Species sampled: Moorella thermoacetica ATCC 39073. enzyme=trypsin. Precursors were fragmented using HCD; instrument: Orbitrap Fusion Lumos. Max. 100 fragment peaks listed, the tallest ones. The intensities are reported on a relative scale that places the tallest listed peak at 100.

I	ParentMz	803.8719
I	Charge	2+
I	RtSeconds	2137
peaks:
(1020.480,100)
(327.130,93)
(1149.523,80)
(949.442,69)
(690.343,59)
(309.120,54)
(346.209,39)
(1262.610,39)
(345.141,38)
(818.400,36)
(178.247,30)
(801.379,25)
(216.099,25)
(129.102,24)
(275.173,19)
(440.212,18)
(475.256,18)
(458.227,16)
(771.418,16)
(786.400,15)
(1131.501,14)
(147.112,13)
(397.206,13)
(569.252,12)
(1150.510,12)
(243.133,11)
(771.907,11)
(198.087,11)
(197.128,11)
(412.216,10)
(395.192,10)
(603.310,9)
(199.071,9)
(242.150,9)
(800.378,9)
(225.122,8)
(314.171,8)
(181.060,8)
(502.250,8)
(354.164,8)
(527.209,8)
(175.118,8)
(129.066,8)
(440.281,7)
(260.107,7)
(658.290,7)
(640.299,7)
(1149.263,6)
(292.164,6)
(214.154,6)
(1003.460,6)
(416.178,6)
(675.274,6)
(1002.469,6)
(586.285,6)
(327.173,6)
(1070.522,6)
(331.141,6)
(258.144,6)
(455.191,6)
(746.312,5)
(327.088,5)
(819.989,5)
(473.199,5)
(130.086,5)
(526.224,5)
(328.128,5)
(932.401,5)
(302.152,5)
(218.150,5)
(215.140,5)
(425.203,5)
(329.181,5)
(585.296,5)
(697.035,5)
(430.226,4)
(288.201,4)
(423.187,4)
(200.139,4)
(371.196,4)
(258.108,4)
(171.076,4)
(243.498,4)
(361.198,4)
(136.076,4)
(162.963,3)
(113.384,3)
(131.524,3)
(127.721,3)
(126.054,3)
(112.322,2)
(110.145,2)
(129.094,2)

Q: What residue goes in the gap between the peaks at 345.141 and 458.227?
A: They sit 113.086 apart, and that matches leucine or isoleucine (L/I) (residue mass 113.084).

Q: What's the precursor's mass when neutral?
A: Mass (neutral) 1605.729 Da, computed as (m/z − 1.00728) × 2.

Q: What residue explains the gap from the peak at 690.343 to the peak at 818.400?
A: The separation is 128.057, consistent with glutamine (Q) at residue mass 128.059.

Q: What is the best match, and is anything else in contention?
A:
1. ESQLEAMQSQEAGAK (99%)

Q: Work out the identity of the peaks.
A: 1020.480 [y10], 327.130 [b3-H2O], 1149.523 [y11], 949.442 [y9], 690.343 [y7], 346.209 [y4], 1262.610 [y12], 345.141 [b3], 818.400 [y8], 801.379 [y8-NH3], 216.099 [int SQ], 129.102 [y1-H2O], 275.173 [y3], 440.212 [b4-H2O], 475.256 [y5], 458.227 [b4], 1131.501 [y11-H2O], 147.112 [y1], 569.252 [b5-H2O], 243.133 [int LE], 198.087 [int SQ-H2O], 603.310 [y6], 199.071 [b2-H2O], 242.150 [int QL], 225.122 [int LE-H2O], 314.171 [int LEA], 129.066 [int AG], 260.107 [int MQ], 640.299 [b6-H2O], 214.154 [int QL-CO], 1003.460 [y10-NH3], 416.178 [int SQEA], 1002.469 [y10-H2O], 586.285 [y6-NH3], 331.141 [int AMQ], 258.144 [y3-NH3], 473.199 [int QSQE], 130.086 [y1-NH3], 218.150 [y2], 215.140 [int LE-CO], 329.181 [y4-NH3], 585.296 [y6-H2O], 200.139 [y2-H2O], 371.196 [int QLE], 258.108 [int QE]